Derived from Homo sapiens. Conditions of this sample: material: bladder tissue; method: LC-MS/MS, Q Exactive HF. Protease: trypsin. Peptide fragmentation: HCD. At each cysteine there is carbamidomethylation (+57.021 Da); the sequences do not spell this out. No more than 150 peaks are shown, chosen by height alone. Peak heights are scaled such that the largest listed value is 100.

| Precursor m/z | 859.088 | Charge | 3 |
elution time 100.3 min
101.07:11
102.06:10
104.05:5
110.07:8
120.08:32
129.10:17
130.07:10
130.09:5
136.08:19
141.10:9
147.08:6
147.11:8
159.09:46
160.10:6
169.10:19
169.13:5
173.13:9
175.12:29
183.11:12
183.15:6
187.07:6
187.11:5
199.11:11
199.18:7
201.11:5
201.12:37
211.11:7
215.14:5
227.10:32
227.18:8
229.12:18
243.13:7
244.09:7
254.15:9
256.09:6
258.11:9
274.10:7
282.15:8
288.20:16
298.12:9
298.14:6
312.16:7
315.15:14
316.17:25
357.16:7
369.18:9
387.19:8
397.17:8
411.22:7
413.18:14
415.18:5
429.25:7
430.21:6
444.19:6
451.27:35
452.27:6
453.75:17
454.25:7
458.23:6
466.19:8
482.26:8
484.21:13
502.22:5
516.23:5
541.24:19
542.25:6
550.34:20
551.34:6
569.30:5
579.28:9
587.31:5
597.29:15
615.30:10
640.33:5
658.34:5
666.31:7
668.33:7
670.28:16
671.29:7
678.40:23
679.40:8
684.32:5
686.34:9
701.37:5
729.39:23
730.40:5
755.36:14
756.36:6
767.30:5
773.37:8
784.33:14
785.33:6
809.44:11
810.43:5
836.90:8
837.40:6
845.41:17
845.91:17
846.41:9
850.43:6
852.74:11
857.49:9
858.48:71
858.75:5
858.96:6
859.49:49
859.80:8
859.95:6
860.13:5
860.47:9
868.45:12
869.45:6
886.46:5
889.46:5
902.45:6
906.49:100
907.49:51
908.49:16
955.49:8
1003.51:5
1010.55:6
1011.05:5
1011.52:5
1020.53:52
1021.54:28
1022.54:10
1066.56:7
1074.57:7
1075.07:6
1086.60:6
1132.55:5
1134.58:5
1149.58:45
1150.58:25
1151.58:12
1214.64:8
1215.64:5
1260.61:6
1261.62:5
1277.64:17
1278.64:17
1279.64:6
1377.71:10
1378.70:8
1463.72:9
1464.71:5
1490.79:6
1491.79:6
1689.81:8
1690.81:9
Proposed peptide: EVADSLASLPEWQENPMQVYLR (secure, 99%)
Molecular formula: C114H175N29O37S
Backbone bonds with an ion: 18 of 21
Protein match: TRPM8 channel-associated factor 2 (TCAF2, A6NFQ2)
Position in protein: 895-916
Species: Homo sapiens
Measured neutral mass: 2574.242 Da
Order not shown by the fragments: E1-V2, A3-D4, P10-E11
Peak labels:
y7	906.49
y8	1020.53
y7 13C	907.49
imm W	159.09
y9	1149.58
a2	201.12
y3	451.27
int. PE	227.10
y1	175.12
y8 13C	1021.54
y9 13C	1150.58
y5	678.40
y4	550.34
imm Y	136.08
int. PEWQ	541.24
b2	229.12
y10	1277.64
y7^2	453.75
y10 13C	1278.64
y13^2	845.41
y13^2 13C	845.91
y7 13C2	908.49
int. PEWQE	670.28
y2	288.20
b6-H2O	597.29
int. PEW	413.18
int. PEWQEN	784.33
int. WQ	315.15
b8-H2O	755.36
b5-H2O	484.21
b9-H2O	868.45
y9 13C2	1151.58
int. PE-CO	199.11
y6	809.44
imm Q	101.07
y8 13C2	1022.54
a1	102.06
b6	615.30
y13^2 13C2	846.41
y13 13C	1690.81
y11	1463.72
b7	686.34
int. QE	258.11
y13	1689.81
b4-H2O	397.17
y13-NH3^2	836.90
b8	773.37
a4	387.19
y5 13C	679.40
b3-H2O	282.15
b2-H2O	211.11
int. PEWQE 13C	671.29
int. EN	244.09
int. ADS	274.10
y7^2 13C	454.25
int. PMQ	357.16
b7-H2O	668.33
y10 13C2	1279.64
int. EWQ	444.19
y10-NH3	1260.61
int. PEWQ 13C	542.25
int. ADS-H2O	256.09
b9-H2O 13C	869.45
y4 13C	551.34
int. PEWQEN 13C	785.33
y3 13C	452.27
imm W 13C	160.10
y13-NH3^2 13C	837.40
int. AD	187.07
b8-H2O 13C	756.36
imm M	104.05
b4	415.18
b9	886.46
b5	502.22
y8-NH3	1003.51
y11 13C	1464.71
y7-NH3	889.46
y9-NH3	1132.55
y6 13C	810.43
a7	658.34
y10-NH3 13C	1261.62